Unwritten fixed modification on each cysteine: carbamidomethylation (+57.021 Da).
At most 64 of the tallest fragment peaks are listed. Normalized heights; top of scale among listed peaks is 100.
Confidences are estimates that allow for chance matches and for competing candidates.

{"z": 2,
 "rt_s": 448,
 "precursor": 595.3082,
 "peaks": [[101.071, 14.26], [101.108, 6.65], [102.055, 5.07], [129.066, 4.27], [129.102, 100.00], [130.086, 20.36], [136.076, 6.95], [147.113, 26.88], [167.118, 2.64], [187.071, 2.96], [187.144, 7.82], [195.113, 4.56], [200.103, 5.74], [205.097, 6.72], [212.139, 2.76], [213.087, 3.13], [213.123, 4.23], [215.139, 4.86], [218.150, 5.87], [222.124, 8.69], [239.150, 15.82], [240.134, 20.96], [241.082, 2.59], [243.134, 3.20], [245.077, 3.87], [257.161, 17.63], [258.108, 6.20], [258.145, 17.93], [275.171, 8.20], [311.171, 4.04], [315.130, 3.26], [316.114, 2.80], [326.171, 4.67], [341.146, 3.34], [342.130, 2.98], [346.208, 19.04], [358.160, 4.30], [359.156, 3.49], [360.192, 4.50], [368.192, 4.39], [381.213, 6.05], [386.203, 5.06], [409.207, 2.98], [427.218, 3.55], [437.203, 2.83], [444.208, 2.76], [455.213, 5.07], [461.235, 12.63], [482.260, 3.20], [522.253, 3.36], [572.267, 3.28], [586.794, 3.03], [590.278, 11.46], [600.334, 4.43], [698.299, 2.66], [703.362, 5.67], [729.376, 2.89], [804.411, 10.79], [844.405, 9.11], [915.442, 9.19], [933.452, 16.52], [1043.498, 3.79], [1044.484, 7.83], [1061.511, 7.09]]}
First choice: KQETIEDAQK (99%)
Modifications: none
Mass error: +2.7 ppm
Matched intensity: 83%
Bonds covered: 9 of 9
From protein: Caspase-8 (Casp8, O89110)
Location: 34-43
Fragment ions: {"101.07": "Q immonium", "101.11": "a1", "102.06": "E immonium", "129.10": "y1-H2O", "130.09": "y1-NH3", "147.11": "y1", "187.07": "internal-DA", "187.14": "internal-TI-CO", "200.10": "internal-AQ", "215.14": "internal-TI", "239.15": "b2-H2O", "240.13": "b2-NH3", "243.13": "internal-IE", "245.08": "internal-ED", "257.16": "b2", "258.11": "internal-QE", "258.15": "y2-NH3", "275.17": "y2", "315.13": "internal-DAQ", "316.11": "internal-EDA", "341.15": "internal-QET-H2O", "346.21": "y3", "358.16": "internal-IED", "359.16": "internal-QET", "368.19": "b3-H2O", "386.20": "b3", "444.21": "y4-NH3", "461.24": "y4", "522.25": "b9++", "572.27": "y5-H2O", "586.79": "prec-NH3++", "590.28": "y5", "600.33": "b5", "703.36": "y6", "729.38": "b6", "804.41": "y7", "844.41": "b7", "915.44": "b8", "933.45": "y8", "1043.50": "b9", "1044.48": "y9-NH3", "1061.51": "y9"}

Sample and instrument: Source species: Mus musculus. Sample conditions: treatment: germ-free. Digested with trypsin. Peptide fragmentation: HCD.